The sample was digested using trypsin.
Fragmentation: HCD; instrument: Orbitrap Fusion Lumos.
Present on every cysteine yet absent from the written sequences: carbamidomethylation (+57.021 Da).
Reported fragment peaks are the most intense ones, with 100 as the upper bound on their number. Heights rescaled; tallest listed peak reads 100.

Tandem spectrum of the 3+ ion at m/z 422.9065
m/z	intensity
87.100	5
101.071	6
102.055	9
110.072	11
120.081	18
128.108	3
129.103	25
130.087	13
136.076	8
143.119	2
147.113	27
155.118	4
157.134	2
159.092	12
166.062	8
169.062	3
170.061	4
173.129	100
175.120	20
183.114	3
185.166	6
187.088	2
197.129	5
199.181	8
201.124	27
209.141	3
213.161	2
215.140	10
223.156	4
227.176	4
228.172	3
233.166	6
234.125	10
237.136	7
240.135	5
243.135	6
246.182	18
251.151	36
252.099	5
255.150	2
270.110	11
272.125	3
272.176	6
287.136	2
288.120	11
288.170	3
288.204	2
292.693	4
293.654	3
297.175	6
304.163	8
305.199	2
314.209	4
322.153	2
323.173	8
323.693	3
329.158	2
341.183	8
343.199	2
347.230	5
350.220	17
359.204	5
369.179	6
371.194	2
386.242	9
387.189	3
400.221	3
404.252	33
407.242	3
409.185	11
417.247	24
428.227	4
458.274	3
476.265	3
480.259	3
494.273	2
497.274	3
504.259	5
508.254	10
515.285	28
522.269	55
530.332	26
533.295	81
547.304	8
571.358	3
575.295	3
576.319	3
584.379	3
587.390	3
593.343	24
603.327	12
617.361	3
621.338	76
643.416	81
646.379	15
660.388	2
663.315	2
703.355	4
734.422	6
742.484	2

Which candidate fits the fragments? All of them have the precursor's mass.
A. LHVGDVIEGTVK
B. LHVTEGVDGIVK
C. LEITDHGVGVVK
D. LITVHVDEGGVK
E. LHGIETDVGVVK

A, i.e. LHVGDVIEGTVK.

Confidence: very strong
Identified fragments:
* 102.055 = imm(E)
* 110.072 = imm(H)
* 129.103 = y(1)-H2O
* 130.087 = y(1)-NH3
* 147.113 = y(1)
* 173.129 = int(TV-CO)
* 183.114 = int(TV-H2O)
* 185.166 = int(VI-CO)
* 201.124 = int(TV)
* 209.141 = int(HV-CO)
* 213.161 = int(VI)
* 215.140 = int(IE-CO)
* 223.156 = a(2)
* 228.172 = y(2)-H2O
* 237.136 = int(HV)
* 243.135 = int(IE)
* 246.182 = y(2)
* 251.151 = b(2)
* 270.110 = int(EGT-H2O)
* 272.125 = int(VGD)
* 288.120 = int(EGT)
* 323.693 = y(6)²⁺
* 347.230 = y(3)
* 350.220 = b(3)
* 371.194 = int(VGDV)
* 386.242 = y(4)-H2O
* 387.189 = int(EGTV)
* 404.252 = y(4)
* 407.242 = b(4)
* 409.185 = int(HVGD)
* 494.273 = a(5)
* 504.259 = b(5)-H2O
* 515.285 = y(5)-H2O
* 522.269 = b(5)
* 533.295 = y(5)
* 593.343 = a(6)
* 603.327 = b(6)-H2O
* 621.338 = b(6)
* 646.379 = y(6)
* 734.422 = b(7)